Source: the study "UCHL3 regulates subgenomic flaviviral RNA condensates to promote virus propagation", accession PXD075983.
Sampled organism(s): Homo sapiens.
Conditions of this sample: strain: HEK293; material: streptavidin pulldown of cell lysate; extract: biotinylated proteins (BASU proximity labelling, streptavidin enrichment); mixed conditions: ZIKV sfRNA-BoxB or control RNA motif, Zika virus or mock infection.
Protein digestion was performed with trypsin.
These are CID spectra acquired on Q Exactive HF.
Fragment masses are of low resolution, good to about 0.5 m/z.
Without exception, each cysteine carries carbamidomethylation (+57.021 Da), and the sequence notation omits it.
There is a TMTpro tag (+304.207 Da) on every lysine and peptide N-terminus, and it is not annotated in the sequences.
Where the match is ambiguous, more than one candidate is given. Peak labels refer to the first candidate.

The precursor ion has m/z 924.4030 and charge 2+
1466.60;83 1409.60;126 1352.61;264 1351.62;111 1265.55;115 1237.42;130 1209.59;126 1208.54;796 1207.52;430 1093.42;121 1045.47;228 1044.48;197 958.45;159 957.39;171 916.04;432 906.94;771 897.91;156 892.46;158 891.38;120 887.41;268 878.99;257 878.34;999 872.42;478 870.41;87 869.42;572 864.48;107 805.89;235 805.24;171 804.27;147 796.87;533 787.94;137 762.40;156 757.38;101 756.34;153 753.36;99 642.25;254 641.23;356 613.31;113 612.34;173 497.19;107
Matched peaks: y6+ at 497.19 | y8+ at 641.23 | y9+ at 804.27 | y10+ at 891.38 | b3+ at 612.34 | b5+ at 756.34 | b7+ at 870.41 | b8+ at 957.39 | b9+ at 1044.48 | b10+ at 1207.52 | b12+ at 1351.62
Likeliest peptide: GSYGSGGSSYGSGGGSYG - very likely, 90%
Modifications: only the fixed ones; Formula: C71[13C]7H111N19[15N]2O31; Calculated monoisotopic mass: 1846.7930 Da; Share of listed intensity explained: 20%; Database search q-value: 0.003; Protein: Keratin, type II cytoskeletal 1 (KRT1, P04264); Position in protein: 550-567; Precursor neutral mass: 1846.791 Da; Specificity: one end was not made by the enzyme; Stretches of unproven order: G1-Y3, G4-S5, G11-S12, G13-G18